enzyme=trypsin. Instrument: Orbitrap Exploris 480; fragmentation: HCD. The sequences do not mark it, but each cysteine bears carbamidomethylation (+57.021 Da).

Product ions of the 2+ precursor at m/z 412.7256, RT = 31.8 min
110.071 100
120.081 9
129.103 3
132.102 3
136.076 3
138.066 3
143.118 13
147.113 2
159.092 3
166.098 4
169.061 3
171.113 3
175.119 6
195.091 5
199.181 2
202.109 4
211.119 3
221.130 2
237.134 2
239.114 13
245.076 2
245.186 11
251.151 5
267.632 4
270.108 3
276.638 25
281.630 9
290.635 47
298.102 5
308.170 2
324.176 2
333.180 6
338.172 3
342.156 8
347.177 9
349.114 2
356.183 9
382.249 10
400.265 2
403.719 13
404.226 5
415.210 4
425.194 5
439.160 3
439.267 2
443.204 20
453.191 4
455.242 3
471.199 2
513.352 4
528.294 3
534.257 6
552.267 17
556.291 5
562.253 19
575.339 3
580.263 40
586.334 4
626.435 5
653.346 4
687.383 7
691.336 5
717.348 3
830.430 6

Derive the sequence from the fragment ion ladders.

Precursor m/z 412.7256, charge 2+, neutral mass 823.437 Da.

Reading the y ions from the C-terminus, with water plus a proton (19.018) as the start:
y1 132.102: +113.084 = L/I
y2 245.186: +113.084 = L/I
y3 382.249: +137.063 = H
y4 439.267: +57.018 = G
y5 586.334: +147.067 = F
y6 687.383: +101.049 = T
What remains between the final y ion and the whole peptide (MH+)? 137.06 = H

b ladder (N-terminus first), start = proton (1.007):
b2 239.114: +238.107 = a mass that would fit H + T
b4 443.204: +204.090 = a mass that would fit F + G
b5 580.263: +137.059 = H
What remains between the final b ion and the whole peptide (MH+, less water)? 226.17 = perhaps L/I + L/I

The matching sequence is HTFGHLL, which has a calculated mass of 823.434 Da. The ladders do not distinguish L from I.

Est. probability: 99%
Ion assignments:
  110.071 Imm-H
  290.635 b5^2
  580.263 b5
  443.204 b4
  562.253 b5-H2O
  552.267 a5
  403.719 prec-H2O^2
  239.114 b2
  245.186 y2
  382.249 y3
  281.630 b5-H2O^2
  347.177 b6^2
  120.081 Imm-F
  342.156 internal-FGH
  687.383 y6
  251.151 internal-HL
  425.194 b4-H2O
  415.210 a4
  586.334 y5
  211.119 a2
  132.102 y1
  338.172 b6-H2O^2
  455.242 internal-FGHL
  439.267 y4
  308.170 internal-GHL